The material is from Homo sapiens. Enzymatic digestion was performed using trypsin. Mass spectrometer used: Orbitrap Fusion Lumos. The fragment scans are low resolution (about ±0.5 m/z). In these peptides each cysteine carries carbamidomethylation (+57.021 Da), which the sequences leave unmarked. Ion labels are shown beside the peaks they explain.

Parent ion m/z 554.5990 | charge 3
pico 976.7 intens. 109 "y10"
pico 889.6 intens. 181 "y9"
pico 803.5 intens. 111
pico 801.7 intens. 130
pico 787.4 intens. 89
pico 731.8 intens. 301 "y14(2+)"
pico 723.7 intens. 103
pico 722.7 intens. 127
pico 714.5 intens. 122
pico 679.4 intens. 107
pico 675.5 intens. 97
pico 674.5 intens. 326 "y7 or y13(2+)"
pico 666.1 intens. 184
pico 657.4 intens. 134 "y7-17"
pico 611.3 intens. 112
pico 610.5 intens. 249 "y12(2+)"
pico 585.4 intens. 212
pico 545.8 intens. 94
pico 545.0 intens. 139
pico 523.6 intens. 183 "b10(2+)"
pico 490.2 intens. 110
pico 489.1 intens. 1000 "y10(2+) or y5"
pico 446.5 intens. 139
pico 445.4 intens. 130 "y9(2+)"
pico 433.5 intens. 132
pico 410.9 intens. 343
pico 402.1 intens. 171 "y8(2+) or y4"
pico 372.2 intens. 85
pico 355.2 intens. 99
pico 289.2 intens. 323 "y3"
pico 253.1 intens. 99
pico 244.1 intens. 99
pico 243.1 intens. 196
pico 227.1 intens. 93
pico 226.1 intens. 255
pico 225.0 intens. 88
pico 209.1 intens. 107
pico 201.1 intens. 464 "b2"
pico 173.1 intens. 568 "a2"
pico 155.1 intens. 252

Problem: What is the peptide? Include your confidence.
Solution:
- AENQNESSQGKSIGGR: very strong

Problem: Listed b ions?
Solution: b2 and b10.